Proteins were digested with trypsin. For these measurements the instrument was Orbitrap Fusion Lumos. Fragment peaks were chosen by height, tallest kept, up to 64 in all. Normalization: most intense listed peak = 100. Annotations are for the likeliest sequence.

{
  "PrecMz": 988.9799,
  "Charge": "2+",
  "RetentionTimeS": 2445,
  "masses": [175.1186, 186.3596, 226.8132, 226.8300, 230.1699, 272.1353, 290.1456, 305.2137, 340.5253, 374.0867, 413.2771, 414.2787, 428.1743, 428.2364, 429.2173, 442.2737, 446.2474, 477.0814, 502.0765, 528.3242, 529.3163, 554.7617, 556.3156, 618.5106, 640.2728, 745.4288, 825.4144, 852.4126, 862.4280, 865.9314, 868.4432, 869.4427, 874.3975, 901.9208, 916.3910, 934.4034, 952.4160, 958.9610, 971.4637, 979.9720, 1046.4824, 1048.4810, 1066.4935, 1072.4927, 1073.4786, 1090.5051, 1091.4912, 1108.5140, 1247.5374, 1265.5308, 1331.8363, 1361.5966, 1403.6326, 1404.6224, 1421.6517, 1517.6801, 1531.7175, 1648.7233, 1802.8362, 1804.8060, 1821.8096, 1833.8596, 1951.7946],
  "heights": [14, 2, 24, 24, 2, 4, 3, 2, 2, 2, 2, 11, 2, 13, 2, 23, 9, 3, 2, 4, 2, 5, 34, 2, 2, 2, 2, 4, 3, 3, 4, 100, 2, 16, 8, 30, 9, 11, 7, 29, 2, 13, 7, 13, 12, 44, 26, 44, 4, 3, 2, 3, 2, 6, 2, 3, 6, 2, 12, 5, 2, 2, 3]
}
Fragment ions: b(5) 869.44 | y(8)-H2O 1090.51 | y(8) 1108.51 | b(2) 556.32 | precursor-H2O++ 979.97 | y(8)-NH3 1091.49 | b(1) 442.27 | b(12)++ 901.92 | y(1) 175.12 | y(3)-H2O 428.24 | b(12) 1802.84 | a(1) 414.28 | y(3) 446.25 | b(10) 1531.72 | y(11)-NH3 1404.62 | y(8)++ 554.76 | y(2)-H2O 272.14 | a(2) 528.32 | b(5)-NH3 852.41 | y(2) 290.15 | y(12)-H2O 1517.68 | y(3)-NH3 429.22 | intact tag 305.21 | y(11) 1421.65 | y(11)-H2O 1403.63 | int. NPTD 428.17
Best candidate: [TMTpro]-HNPTDPTWYDRDR
Chance of being right: 0.99
Next best: -
Mods: a TMTpro tag on the N-terminus
Formula: C80[13C]7H126N24[15N]2O27
Calculated monoisotopic mass: 1975.9461 Da
Mass error: -0.4 ppm
Explained intensity: 66%
Bond coverage: 6 of 12
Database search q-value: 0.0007
Measured neutral mass: 1975.945 Da
Order not fixed by the main ion series: P3-D5, P6-D10